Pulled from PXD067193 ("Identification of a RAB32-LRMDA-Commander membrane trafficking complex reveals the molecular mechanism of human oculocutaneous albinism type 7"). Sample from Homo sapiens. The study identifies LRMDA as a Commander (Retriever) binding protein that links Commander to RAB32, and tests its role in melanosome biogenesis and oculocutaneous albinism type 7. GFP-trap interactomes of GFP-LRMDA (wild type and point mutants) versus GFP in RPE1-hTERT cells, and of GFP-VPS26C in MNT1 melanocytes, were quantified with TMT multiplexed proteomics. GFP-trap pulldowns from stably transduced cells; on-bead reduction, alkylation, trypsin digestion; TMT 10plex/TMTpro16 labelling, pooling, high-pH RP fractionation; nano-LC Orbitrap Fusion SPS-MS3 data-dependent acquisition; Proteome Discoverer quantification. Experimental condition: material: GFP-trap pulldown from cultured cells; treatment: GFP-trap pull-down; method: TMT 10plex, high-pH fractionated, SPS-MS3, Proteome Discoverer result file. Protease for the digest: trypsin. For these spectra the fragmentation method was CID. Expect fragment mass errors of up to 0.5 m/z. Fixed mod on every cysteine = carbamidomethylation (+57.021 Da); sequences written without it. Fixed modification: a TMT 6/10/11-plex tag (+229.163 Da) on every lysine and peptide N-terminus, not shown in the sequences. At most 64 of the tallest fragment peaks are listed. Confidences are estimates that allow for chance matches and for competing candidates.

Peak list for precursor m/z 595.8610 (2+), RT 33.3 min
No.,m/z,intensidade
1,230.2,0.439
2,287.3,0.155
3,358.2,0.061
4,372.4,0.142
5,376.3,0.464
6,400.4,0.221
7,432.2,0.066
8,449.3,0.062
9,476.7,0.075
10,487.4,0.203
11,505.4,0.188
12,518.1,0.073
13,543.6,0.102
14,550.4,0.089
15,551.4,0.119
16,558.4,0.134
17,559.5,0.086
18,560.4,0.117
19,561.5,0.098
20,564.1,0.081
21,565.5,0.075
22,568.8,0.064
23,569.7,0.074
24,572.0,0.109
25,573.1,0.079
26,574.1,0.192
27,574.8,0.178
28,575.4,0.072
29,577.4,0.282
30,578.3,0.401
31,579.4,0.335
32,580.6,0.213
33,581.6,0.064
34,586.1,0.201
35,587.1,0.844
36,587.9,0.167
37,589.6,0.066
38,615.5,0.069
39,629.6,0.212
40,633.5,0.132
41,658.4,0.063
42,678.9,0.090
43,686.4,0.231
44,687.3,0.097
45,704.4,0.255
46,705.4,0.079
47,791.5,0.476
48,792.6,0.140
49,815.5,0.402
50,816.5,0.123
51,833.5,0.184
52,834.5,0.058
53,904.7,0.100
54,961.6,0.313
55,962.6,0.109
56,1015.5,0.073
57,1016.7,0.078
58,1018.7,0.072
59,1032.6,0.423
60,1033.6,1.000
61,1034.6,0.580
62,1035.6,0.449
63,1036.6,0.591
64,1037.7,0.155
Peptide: GLSAQEK (confidence 99%)
Elemental formula: C46[13C]8H93N11[15N]2O16 | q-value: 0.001 | Observed mass: 1189.707 Da | Order taken from the database: none
Marked peaks: 287.3 = b1, 358.2 = y1-H2O, 372.4 = a2, 376.3 = y1, 400.4 = b2, 487.4 = b3, 505.4 = y2, 558.4 = b4, 587.1 = precursor-H2O++, 615.5 = y3-H2O, 633.5 = y3, 658.4 = a5, 686.4 = b5, 687.3 = b5 isotope, 704.4 = y4, 705.4 = y4 isotope, 791.5 = y5, 792.6 = y5 isotope, 815.5 = b6, 816.5 = b6 isotope, 904.7 = y6